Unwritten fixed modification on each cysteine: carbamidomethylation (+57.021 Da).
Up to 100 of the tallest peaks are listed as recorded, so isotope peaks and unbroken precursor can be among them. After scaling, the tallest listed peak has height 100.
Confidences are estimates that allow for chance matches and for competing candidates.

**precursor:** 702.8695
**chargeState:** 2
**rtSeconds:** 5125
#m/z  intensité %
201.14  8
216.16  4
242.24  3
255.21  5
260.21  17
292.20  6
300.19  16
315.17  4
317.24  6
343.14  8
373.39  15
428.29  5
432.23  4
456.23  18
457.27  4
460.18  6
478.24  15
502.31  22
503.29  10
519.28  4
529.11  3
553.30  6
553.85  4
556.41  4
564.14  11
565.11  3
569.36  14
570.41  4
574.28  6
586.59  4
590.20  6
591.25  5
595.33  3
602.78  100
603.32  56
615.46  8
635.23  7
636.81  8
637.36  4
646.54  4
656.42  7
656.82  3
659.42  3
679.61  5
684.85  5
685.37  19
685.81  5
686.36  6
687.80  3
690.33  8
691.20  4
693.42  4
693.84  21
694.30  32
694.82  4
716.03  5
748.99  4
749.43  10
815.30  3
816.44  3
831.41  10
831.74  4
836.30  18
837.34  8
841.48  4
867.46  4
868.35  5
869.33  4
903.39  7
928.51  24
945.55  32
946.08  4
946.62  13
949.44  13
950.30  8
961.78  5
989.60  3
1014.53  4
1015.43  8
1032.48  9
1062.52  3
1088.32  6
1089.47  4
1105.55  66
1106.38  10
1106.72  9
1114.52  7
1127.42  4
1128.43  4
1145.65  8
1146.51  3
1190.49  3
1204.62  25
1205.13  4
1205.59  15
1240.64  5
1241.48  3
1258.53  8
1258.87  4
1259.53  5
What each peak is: y2 (260.21), y3 (373.39), y4 (502.31), y5 (615.46), y7 (831.41), y8 (945.55), y9 (1105.55), y9^2 (553.30), y10 (1204.62), y10^2 (602.78), b2 (201.14), b3 (300.19), b4 (460.18), b5 (574.28), b8 (903.39), b9 (1032.48), b10 (1145.65), b11 (1258.53), y2-18 (242.24), y8-17 (928.51), b9-18 (1014.53), b9-17 (1015.43), b11-18 (1240.64), a4 (432.23), y6-17 or b6-18 (685.37), parent-18^2 (694.30), y4 M+1 (503.29), y9 M+1 (1106.38), b10 M+1 (1146.51), b11-18 M+1 (1241.48)
Peptide matches:
  SIVCNESLEILK	confident, 99%
Modifications: only the fixed ones | Formula: C60H105N15O21S | Theoretical neutral mass: 1403.7330 Da | Precursor error: -6.1 ppm | Share of listed intensity explained: 50% | Backbone bonds with an ion: 9 of 11 | From protein: GST C-terminal domain-containing protein (AB1Y20_000198, A0AB34K7T5) | Protein's organism: Prymnesium parvum | Order not fixed by the main ion series: S1-I2, E6-S7

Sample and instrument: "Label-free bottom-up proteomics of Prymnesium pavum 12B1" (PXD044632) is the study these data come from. This sample is of Prymnesium parvum origin. The digestion used trypsin. These are CID spectra acquired on Orbitrap Fusion. Fragment masses are of low resolution, good to about 0.5 m/z.